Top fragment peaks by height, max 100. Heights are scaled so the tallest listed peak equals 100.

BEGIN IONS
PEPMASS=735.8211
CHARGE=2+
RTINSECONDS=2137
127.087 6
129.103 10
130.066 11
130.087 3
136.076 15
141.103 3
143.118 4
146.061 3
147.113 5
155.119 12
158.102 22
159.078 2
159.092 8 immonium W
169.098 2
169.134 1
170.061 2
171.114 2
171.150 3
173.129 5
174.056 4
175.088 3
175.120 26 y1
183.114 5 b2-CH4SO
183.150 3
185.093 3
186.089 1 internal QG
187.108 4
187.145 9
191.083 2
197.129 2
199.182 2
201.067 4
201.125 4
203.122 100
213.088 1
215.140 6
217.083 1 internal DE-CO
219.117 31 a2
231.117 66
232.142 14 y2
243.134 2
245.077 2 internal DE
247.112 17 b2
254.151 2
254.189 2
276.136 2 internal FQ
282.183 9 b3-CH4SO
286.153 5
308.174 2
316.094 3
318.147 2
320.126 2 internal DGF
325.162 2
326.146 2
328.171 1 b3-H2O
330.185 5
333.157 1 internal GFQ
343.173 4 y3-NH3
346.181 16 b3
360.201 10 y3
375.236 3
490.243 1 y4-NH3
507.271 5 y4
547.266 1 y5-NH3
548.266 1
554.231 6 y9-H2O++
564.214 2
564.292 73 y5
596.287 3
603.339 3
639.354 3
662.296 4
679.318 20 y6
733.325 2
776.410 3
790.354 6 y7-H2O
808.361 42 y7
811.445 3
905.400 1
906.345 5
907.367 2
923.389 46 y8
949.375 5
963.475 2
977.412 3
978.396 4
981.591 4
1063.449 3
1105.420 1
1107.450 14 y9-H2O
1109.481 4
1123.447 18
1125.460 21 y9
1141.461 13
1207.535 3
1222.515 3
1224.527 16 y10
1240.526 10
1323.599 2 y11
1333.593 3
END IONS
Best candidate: M[Oxidation]VVW[Oxidation]DEDGFQGR - 90%
Modified residues: oxidation on M1 and oxidation on W4
Formula: C63H91N17O22S
Bond coverage: 11 of 11
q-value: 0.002
Organism: Homo sapiens
Neutral mass: 1469.628 Da

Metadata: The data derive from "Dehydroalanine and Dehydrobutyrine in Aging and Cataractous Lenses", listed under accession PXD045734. The sample originates from Homo sapiens. Experimental condition: material: lens fiber cells; extract: urea-insoluble fraction. Digested with trypsin. Data were collected with HCD fragmentation on Q Exactive.